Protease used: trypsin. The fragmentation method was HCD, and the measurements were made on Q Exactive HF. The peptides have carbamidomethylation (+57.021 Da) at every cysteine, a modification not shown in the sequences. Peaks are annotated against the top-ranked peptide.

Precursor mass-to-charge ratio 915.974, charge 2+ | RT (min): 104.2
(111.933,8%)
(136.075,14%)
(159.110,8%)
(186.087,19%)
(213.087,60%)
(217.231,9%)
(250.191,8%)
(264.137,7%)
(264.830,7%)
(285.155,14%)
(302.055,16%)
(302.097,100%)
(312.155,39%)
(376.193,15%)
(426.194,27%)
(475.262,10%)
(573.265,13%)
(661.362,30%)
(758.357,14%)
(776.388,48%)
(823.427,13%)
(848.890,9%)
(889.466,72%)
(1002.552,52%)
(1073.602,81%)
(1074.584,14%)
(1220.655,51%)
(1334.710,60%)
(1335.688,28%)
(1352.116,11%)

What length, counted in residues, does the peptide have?
Its length is 17 residues.

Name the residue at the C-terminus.
Arginine (R).

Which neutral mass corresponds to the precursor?
1829.933 Da, the result of (m/z minus 1.00728) times 2.

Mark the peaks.
1073.602 [y10], 889.466 [y8], 1334.710 [y12], 213.087 [PD internal], 1002.552 [y9], 1220.655 [y11], 776.388 [y7], 312.155 [PDV internal], 661.362 [y6], 426.194 [NPDV internal], 186.087 [b2], 376.193 [y3], 758.357 [b7], 823.427 [y15++], 573.265 [PDVNF internal], 475.262 [y4]

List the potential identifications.
ANPDVNFAIIDSVVSNR (confident)

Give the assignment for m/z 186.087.
The ion at m/z 186.087 is b2, corresponding to the first 2 residues (AN), charge 1+.